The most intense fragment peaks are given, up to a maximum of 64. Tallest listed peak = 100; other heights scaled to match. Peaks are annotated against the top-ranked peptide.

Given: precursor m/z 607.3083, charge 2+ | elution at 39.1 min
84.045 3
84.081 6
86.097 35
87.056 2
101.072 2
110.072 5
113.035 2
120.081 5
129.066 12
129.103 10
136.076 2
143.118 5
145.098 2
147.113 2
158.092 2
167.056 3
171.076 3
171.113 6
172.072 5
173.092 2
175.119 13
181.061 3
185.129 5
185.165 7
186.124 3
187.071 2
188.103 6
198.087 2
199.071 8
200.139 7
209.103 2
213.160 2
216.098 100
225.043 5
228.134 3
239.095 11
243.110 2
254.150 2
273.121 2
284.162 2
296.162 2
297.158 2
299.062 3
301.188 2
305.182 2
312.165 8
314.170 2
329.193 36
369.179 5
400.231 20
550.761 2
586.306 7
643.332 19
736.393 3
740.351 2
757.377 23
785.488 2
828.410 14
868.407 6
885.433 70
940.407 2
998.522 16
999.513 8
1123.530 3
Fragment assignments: 175.119 is y1; 329.193 is y3; 400.231 is y4; 586.306 is y5; 643.332 is y6; 757.377 is y7; 828.410 is y8; 998.522 is y10; 216.098 is b2; 158.092 is y1-NH3; 312.165 is y3-NH3; 740.351 is y7-NH3; 198.087 is b2-H2O; 199.071 is b2-NH3; 369.179 is b4-NH3; 188.103 is a2; 301.188 is a3; 101.072 is GA-CO internal; 129.066 is GA internal; 143.118 is IG-CO internal; 171.113 is IG internal; 172.072 is NG internal; 200.139 is NI-CO internal; 228.134 is NI internal; 243.110 is GAN internal; 86.097 is imm(L/I); 87.056 is imm(N)
Match: TNIGANGWAPGR (confidence 99%)
Modifications: none
Cleavages seen: 8 of 11
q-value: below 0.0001
Measured neutral mass: 1212.602 Da

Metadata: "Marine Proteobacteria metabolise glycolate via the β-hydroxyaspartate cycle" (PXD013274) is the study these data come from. Origin (species): Paracoccus denitrificans PD1222. The study asks how marine Proteobacteria assimilate glyoxylate derived from glycolate, and proposes the β-hydroxyaspartate cycle. The proteome of Paracoccus denitrificans grown on glycolate was compared with growth on succinate, with four replicate cultures per carbon source. The sample: strain: PD1222; material: cells; time: mid-exponential phase; extract: SDS lysate, tryptic peptides (SP3). The proteins were cleaved with trypsin. The mass spectrometer used for acquisition was Q Exactive.